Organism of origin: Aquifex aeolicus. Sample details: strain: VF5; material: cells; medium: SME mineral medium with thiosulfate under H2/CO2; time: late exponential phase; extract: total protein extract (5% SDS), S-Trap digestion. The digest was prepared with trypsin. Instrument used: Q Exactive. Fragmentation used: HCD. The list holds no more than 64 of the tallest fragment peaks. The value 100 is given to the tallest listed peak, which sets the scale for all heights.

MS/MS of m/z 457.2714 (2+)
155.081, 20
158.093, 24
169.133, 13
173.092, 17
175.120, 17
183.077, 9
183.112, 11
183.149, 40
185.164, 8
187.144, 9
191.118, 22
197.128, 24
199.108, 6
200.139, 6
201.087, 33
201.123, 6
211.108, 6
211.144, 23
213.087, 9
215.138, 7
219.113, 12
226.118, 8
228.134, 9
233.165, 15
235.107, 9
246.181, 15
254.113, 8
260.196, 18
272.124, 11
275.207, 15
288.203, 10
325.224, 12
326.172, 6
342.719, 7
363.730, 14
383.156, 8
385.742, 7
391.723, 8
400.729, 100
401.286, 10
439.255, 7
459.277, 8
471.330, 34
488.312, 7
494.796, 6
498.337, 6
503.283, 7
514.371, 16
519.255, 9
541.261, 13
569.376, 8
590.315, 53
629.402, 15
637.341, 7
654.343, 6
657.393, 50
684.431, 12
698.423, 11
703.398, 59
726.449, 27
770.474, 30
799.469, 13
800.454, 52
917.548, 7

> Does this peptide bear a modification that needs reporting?
No reportable modification.

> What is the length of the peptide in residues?
A total of 8 residues.

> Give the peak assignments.
y2 +LK 260.196
y4 +NE 503.283
y5 +S 590.315
y6 +L 703.398
y7 +P 800.454
y7^2+ 400.729
b2 +LP 211.144
b6 654.343
y7-H2O^2+ 391.723
a2 183.149
int. PLSNE 541.261

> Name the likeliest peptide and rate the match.
- LPLSNELK, 0.95

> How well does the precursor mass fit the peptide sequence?
The m/z should be 457.2713 in theory, so the error is +0.2 ppm.

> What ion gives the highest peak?
The peak at m/z 400.729 is assigned to y7^2+, which represents the last 7 residues (PLSNELK), charge 2+.

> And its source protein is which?
Thiamine-monophosphate kinase (thiL, O67883), residues 234 to 241.